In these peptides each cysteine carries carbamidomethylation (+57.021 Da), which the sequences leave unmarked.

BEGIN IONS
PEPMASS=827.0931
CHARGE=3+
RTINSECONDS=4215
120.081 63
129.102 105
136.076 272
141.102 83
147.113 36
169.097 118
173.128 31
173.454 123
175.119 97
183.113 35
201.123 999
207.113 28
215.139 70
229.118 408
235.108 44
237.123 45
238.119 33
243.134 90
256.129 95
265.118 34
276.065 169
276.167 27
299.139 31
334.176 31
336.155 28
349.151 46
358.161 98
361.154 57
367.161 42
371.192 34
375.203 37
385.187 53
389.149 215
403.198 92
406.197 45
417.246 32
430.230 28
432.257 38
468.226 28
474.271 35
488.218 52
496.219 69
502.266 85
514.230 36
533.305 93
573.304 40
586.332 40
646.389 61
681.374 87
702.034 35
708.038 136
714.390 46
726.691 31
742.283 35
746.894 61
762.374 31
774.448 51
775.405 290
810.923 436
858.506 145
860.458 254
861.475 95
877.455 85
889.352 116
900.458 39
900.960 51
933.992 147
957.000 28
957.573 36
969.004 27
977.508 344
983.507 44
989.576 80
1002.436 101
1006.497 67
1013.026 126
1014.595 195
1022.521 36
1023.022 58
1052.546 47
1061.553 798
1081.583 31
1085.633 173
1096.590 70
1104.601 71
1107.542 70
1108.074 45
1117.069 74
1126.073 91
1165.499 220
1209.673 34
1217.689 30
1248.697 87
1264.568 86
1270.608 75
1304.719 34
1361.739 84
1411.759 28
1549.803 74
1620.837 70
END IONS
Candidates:
  DIEPASFVAGMGSLDKSQITGVTR: 0.90
Mods: none
Bond coverage: 21 of 23
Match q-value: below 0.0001
Source protein: Chemotaxis protein CheV (cheV, A0AA86E1B3)
Position in protein: 121-144
Neutral mass: 2478.257 Da
Order not fixed by the main ion series: D1-I2, G21-V22
Ions assigned:
F immonium: 120.081
int(PA-CO): 141.102
int(PA): 169.097
y1: 175.119
a2: 201.123
int(SF-CO): 207.113
int(IT): 215.139
b2: 229.118
int(SF): 235.108
int(PAS-H2O): 238.119
int(IE): 243.134
int(PAS): 256.129
y2: 276.167
int(SFV): 334.176
b3: 358.161
int(FVAG): 375.203
int(PASF): 403.198
int(SQIT): 430.230
y4: 432.257
int(PASFV): 502.266
y5: 533.305
int(PASFVA): 573.304
y6: 646.389
y13(2+): 681.374
y21(3+): 708.038
y14(2+): 746.894
y7: 774.448
y15(2+): 775.405
y16(2+): 810.923
y17(2+): 860.458
y8: 861.475
y18(2+): 933.992
y19-NH3(2+): 969.004
y19(2+): 977.508
y9: 989.576
y20(2+): 1013.026
y21-H2O(2+): 1052.546
y21(2+): 1061.553
y10: 1104.601
y22-H2O(2+): 1117.069
y22(2+): 1126.073
y11: 1217.689
y12: 1304.719
y13: 1361.739
y15: 1549.803
y16: 1620.837

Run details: Species in the dataset: Sulfurospirillum multivorans and Sulfurospirillum cavolei NBRC 109482. The sample was digested using trypsin. Fragment spectra were generated by HCD and measured on Orbitrap Fusion.